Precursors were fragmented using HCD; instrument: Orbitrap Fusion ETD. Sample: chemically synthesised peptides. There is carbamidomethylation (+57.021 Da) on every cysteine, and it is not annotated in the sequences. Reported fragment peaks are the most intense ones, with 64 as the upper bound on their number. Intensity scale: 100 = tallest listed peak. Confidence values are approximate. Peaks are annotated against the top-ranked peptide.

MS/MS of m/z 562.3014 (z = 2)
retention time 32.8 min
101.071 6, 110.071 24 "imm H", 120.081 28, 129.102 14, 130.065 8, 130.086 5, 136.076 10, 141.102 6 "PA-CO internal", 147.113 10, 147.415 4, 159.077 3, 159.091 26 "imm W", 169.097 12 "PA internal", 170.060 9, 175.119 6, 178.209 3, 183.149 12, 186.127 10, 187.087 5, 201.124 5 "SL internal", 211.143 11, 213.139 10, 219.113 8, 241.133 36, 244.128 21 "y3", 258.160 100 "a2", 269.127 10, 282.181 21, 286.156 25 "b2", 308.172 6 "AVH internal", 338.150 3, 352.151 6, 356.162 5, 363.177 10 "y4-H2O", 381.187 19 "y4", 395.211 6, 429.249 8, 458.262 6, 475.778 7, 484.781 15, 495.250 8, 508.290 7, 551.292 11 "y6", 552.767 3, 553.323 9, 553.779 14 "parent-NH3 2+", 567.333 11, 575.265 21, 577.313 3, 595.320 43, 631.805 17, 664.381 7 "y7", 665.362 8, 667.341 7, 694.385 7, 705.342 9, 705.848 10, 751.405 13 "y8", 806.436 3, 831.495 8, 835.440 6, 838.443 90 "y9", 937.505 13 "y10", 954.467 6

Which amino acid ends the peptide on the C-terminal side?
Glycine, written G.

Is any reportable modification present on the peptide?
No modifications to list.

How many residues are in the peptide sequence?
Number of residues: 11.

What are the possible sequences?
WVSSLAVHPAG 99%